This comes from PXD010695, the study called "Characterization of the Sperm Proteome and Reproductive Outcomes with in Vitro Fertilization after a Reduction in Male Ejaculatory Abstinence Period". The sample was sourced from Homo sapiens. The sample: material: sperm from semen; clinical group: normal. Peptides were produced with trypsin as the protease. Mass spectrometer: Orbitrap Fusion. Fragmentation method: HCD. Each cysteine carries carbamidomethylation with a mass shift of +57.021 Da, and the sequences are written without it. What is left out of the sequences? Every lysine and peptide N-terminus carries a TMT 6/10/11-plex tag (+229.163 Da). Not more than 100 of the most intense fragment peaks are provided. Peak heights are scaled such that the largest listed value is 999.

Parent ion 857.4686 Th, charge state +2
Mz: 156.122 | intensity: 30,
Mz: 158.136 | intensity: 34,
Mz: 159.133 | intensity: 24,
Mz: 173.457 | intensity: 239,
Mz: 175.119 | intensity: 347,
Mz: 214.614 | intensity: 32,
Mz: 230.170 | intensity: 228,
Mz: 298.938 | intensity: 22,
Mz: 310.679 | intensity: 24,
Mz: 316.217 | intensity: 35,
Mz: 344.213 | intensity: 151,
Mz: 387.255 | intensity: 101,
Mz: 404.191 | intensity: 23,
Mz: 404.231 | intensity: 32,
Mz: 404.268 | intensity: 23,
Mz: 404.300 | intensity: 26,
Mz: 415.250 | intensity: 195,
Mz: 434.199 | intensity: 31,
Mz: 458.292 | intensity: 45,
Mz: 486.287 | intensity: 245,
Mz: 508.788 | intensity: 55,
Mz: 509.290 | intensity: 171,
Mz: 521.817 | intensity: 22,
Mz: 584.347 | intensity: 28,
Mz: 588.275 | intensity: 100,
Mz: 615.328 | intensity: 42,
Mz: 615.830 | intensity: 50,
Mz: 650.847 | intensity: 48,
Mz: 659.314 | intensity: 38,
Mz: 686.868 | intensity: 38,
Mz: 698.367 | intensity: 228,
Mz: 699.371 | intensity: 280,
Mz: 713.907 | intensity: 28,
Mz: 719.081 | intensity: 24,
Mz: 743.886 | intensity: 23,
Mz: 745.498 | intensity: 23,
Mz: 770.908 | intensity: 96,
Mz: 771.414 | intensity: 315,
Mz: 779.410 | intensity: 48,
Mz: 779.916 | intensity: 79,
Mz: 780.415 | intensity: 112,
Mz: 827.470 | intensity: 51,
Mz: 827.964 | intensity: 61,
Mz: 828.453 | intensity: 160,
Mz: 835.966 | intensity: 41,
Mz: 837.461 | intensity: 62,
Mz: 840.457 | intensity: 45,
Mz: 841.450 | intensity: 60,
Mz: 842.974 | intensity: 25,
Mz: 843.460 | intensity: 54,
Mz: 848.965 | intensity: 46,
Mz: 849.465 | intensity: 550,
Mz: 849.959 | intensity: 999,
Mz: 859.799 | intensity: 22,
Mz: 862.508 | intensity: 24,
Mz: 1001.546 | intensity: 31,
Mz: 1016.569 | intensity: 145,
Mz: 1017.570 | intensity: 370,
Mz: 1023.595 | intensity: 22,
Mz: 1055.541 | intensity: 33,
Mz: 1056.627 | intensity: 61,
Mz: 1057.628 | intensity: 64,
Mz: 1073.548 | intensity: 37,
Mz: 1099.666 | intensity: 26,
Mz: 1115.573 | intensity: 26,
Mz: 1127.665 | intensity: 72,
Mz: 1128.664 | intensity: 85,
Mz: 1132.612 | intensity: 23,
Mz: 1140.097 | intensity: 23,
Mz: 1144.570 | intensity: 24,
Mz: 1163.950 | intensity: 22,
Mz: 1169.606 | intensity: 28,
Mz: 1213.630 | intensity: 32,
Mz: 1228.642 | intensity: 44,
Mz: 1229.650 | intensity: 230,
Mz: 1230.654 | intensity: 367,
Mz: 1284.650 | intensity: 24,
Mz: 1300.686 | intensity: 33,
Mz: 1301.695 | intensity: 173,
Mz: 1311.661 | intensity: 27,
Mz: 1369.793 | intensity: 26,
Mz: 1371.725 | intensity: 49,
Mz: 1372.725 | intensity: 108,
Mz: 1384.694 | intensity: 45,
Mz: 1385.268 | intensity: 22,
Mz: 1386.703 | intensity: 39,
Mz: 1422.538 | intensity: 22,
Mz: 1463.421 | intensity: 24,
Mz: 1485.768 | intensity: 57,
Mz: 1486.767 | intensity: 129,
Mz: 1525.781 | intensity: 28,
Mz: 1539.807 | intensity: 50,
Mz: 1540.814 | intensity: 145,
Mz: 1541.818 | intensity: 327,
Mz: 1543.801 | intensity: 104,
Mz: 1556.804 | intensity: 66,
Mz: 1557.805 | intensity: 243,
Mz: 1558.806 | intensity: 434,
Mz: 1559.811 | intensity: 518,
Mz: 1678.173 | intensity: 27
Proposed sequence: NAAPDKAPGSGDR
Estimated probability: 99%
Mods: only the fixed ones
Molecular formula: C66[13C]8H122N20[15N]2O24
Monoisotopic mass: 1712.9211 Da
Error: +0.9 ppm
Intensity explained: 20%
Bonds covered: 8 of 12
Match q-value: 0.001
Protein match: A-kinase anchor protein 3 (AKAP3, O75969)
Position in protein: 189-201
Taxon: Homo sapiens
Peaks accounted for: 175.119: y1+ | 486.287: b3+ | 230.170: tag ion | 698.367: b5+ | 415.250: b2+ | 344.213: b1+ | 1016.569: y8+ | 387.255: a2+ | 588.275: y6+ | 508.788: y8++ | 1539.807: b12+ | 458.292: a3+ | 1228.642: y10+ | 659.314: y7+ | 316.217: a1+ | 434.199: y4+